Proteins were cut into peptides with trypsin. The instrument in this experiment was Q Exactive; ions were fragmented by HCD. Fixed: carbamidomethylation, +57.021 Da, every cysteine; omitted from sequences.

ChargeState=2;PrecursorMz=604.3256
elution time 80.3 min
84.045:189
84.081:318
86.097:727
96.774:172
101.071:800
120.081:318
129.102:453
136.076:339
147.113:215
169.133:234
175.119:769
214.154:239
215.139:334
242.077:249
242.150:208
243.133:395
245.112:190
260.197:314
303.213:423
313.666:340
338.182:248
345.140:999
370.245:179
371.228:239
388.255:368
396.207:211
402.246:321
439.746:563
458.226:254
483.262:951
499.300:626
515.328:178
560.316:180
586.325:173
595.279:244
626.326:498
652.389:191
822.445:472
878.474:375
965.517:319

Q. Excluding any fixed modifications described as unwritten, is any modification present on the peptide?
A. No, there is none to report.

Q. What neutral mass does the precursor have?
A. 1206.637 Da, where the mass equals 2 times (m/z − 1.00728).

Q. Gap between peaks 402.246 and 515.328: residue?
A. Measured gap 113.082 versus residue mass 113.084: a match to leucine or isoleucine (L/I).

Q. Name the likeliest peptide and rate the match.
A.
- LESPEHIGAVR: 99%

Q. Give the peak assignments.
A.
  175.12 y1
  402.25 y4
  515.33 y5
  652.39 y6
  439.75 y8^2+
  965.52 y9
  483.26 y9^2+
  243.13 b2
  215.14 a2
  242.15 internal-IGA
  84.05 immonium E-H2O
  86.10 immonium L/I

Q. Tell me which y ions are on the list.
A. y1, y4, y5, y6, y8 and y9.

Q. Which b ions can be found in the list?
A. b2.